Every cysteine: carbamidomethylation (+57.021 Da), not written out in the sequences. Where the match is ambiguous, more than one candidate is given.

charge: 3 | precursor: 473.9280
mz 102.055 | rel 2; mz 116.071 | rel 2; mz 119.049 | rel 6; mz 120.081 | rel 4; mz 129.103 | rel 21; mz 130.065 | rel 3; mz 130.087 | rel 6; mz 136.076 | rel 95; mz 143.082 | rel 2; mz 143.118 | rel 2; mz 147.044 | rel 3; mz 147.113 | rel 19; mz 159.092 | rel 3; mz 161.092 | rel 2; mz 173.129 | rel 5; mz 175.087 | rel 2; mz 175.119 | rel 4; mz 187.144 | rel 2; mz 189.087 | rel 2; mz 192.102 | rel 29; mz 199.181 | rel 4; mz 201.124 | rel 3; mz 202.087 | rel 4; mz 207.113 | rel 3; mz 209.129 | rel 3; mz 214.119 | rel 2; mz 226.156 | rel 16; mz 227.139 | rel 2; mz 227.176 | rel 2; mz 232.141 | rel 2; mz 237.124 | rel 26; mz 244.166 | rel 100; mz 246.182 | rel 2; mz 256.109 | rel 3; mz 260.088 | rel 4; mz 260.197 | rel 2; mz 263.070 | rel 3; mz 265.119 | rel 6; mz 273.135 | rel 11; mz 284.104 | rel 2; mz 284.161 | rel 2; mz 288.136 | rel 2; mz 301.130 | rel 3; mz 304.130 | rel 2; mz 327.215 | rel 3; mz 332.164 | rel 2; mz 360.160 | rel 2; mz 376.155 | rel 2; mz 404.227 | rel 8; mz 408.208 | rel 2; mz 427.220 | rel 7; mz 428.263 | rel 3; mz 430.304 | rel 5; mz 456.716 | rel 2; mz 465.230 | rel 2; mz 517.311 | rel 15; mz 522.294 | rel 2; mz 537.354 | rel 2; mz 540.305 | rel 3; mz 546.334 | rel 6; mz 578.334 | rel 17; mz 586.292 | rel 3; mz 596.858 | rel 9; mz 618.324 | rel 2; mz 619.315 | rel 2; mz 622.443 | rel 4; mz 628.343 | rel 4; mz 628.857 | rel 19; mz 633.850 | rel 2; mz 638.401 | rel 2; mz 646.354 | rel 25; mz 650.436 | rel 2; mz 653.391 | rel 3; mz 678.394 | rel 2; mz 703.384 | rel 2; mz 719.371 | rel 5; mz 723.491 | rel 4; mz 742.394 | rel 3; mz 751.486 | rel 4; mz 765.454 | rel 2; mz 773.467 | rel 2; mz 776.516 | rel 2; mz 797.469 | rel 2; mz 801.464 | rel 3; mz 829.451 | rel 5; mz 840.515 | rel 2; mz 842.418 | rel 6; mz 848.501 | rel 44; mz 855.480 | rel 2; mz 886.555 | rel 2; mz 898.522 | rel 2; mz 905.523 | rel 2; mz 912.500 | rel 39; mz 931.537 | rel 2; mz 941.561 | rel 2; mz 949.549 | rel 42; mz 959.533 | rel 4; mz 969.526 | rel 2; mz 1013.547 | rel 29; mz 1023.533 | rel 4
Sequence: YTGIRPLIM[Oxidation]DPK, 0.99
PTMs: oxidation on M9 | Elemental formula: C64H106N16O18S | Precursor mass error: +2.1 ppm | Backbone bonds with an ion: 6 of 11 | Order not shown by the fragments: G3-R5, P6-L7, I8-D10
Ions assigned: y(1)-H2O at 129.103, y(1)-NH3 at 130.087, imm. Y at 136.076, y(1) at 147.113, y(2)-H2O at 226.156, y(2)-NH3 at 227.139, a(2) at 237.124, y(2) at 244.166, b(2) at 265.119, b(3)-H2O at 304.130, int GIR at 327.215, int IM[Oxidation]D at 376.155, int TGIR at 428.263, b(9)-H2O++ at 522.294, y(10)-CH4SO++ at 546.334, y(10)++ at 578.334, int PLIM[Oxidation]D at 586.292, y(11)-CH4SO++ at 596.858, y(5) at 619.315, y(11)++ at 628.857, y(7)-CH4SO at 765.454, a(7) at 773.467, b(7) at 801.464, y(7) at 829.451

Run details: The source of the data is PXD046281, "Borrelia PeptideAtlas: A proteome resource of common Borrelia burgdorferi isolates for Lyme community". Species: Borreliella burgdorferi. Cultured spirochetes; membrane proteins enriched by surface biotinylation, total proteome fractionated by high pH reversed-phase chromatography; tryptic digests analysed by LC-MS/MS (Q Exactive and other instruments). Experimental condition: run type: fraction series; strain: B31-5A4; extract: total proteome, high pH reversed-phase fractionation; fraction: fraction 12.